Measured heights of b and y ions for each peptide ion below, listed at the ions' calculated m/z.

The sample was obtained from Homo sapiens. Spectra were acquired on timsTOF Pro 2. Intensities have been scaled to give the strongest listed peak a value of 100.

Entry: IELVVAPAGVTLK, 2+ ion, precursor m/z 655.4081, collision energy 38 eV
243.134:50 "b2",356.218:53 "b3",361.245:24 "y3",455.286:22 "b4",
460.313:18 "y4",517.334:14 "y5",588.372:15 "y6",625.392:12 "b6",
685.424:100 "y7",756.461:50 "y8",855.530:22 "y9",954.598:26 "y10",
1067.682:19 "y11"

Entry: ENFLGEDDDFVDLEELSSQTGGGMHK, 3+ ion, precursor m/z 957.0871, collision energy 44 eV
244.093:77 "b2",391.161:36 "b3",504.245:53 "b4",529.255:46 "y5",
586.277:62 "y6",687.324:45 "y7",1183.508:100 "y22++",1231.574:20 "y12",
1240.050:92 "y23++",1360.616:39 "y13"

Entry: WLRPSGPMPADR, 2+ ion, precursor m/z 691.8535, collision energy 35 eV
456.272:62 "b3",458.236:44 "y4",589.276:27 "y5",640.357:55 "b5",
686.329:31 "y6",697.378:34 "b6",743.350:43 "y7",830.383:41 "y8",
925.471:41 "b8",927.435:100 "y9",1093.561:25 "b10",1208.588:34 "b11"

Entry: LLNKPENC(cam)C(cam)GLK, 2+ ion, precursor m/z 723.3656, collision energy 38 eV
227.175:66 "b2",317.218:74 "y3",341.218:38 "b3",469.313:51 "b4",
477.249:80 "y4",637.280:60 "y5",880.365:72 "y7",977.418:100 "y8",
1105.513:91 "y9",1186.534:28 "b10",1219.556:59 "y10"

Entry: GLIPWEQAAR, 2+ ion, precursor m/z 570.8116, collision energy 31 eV
445.252:11 "y4",574.294:35 "y5",696.372:34 "b6",760.374:24 "y6",
857.426:100 "y7",970.510:19 "y8"

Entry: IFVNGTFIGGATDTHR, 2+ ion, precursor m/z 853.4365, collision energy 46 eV
261.160:58 "b2",413.226:30 "y3",474.271:30 "b4",528.253:36 "y4",
531.293:26 "b5",629.300:20 "y5",700.337:25 "y6",757.359:17 "y7",
779.409:21 "b7",814.380:100 "y8",927.464:51 "y9",1074.533:25 "y10",
1175.580:45 "y11",1232.602:53 "y12",1346.645:32 "y13"

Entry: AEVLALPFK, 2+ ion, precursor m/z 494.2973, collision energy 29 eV
294.181:73 "y2",391.234:83 "y3",413.239:36 "b4",504.318:42 "y4",
575.355:55 "y5",688.439:100 "y6",787.508:49 "y7"

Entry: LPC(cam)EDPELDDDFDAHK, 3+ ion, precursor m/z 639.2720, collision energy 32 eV
424.183:98 "y7++",615.244:85 "b5",617.304:100 "y5",712.297:74 "b6",
732.331:57 "y6",841.340:26 "b7",847.358:77 "y7",962.385:84 "y8"

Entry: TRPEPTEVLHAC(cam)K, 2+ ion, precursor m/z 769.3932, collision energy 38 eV
307.143:47 "y2",378.181:66 "y3",484.251:53 "b4",515.240:100 "y4",
581.304:45 "b5",811.394:11 "b7",910.463:52 "b8",1023.547:66 "b9",
1054.535:32 "y9",1160.606:44 "b10",1231.643:64 "b11"

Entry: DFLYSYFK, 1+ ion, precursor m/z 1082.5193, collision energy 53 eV
294.181:72 "y2",457.245:61 "y3",539.250:100 "b4",707.340:77 "y5",
820.424:48 "y6"

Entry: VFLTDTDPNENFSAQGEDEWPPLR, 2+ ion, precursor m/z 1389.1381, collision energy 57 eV
360.228:60 "b3",482.309:100 "y4",677.350:59 "b6",889.430:83 "b8",
1531.718:63 "y13"

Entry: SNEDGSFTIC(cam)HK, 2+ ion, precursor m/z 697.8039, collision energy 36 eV
284.172:13 "y2",331.125:57 "b3",444.202:85 "y3",446.152:80 "b4",
503.173:43 "b5",557.286:100 "y4",590.205:74 "b6",658.334:29 "y5",
805.403:77 "y6",892.435:60 "y7",949.456:69 "y8",1064.483:42 "y9",
1193.526:36 "y10"

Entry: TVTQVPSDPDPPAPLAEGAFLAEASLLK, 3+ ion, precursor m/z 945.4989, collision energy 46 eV
373.281:48 "y3",430.230:59 "b4",460.313:12 "y4",496.295:37 "y9++",
529.298:69 "b5",531.350:44 "y5",626.351:34 "b6",660.393:41 "y6",
731.430:29 "y7",765.432:100 "y15++",828.410:58 "b8",844.514:59 "y8",
898.004:81 "y18++",991.582:24 "y9",1040.490:55 "b10",1061.557:28 "y21++",
1062.619:51 "y10",1119.641:34 "y11",1137.542:40 "b11",1248.683:16 "y12",
1305.632:47 "b13",1319.721:28 "y13"